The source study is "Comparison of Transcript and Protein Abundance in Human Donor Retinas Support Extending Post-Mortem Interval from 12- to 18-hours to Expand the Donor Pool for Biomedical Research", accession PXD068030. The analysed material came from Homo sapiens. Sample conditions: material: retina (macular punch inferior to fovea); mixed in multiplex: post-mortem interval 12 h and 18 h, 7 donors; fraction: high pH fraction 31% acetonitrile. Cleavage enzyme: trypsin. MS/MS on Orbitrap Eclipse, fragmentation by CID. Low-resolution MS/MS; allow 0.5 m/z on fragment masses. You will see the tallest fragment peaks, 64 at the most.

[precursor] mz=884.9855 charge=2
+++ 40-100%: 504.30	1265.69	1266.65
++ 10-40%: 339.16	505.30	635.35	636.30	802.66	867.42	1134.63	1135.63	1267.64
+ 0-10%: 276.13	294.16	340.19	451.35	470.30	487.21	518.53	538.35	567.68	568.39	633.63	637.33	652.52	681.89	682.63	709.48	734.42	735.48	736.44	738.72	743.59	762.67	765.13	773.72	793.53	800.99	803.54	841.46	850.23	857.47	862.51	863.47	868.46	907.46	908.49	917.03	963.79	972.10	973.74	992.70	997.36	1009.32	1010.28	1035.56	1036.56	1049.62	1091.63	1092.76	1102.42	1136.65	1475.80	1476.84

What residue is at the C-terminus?
It is phenylalanine (F).

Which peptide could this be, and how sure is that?
(tmtpro)-VLDQFQVMPLQF (secure, 99%)

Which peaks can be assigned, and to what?
y2-18 = 276.13, y2 = 294.16, y4-17 = 487.21, y4 = 504.30, y4 M+1 = 505.30, y5 = 635.35, y6 = 734.42, y7 = 862.51, y7 M+1 = 863.47, b5 = 907.46, b5 M+1 = 908.49, b6 = 1035.56, b7 = 1134.63, b8 = 1265.69, b10 = 1475.80